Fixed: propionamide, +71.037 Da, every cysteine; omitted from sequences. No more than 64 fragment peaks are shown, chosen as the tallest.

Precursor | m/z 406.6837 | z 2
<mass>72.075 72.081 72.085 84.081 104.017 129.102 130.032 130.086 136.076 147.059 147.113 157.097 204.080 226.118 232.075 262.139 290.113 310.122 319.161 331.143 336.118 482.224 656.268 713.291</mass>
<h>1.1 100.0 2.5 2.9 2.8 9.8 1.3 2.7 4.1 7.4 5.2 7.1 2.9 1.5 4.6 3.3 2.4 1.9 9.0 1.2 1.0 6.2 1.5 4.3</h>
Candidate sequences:
- VGCYGDK | 0.99
Modifications: only the fixed ones; Monoisotopic mass: 811.3534 Da; Mass error: -0.7 ppm; Share of listed intensity explained: 89%; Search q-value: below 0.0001; From protein: Versican core protein (VCAN, P13611); Protein positions: 215-221; Measured neutral mass: 811.353 Da; Order taken from the database: none
Ions assigned:
72.08: Imm-V
129.10: a2+
319.16: y3+
157.10: b2+
482.22: y4+
147.11: y1+
232.08: int. GC
713.29: y6+
136.08: Imm-Y
262.14: y2+
204.08: int. GC-CO
84.08: Imm-K-NH3
130.09: y1-NH3+
656.27: y5+
331.14: b3+
336.12: int. YGD

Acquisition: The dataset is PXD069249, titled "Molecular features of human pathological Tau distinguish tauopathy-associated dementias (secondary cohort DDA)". Sample species: Homo sapiens. Experimental condition: material: brain tissue, Brodmann area 39; extract: sarkosyl-insoluble fraction; clinical group: corticobasal degeneration. For digestion, trypsin was used. The instrument in this experiment was Q Exactive HF; ions were fragmented by HCD.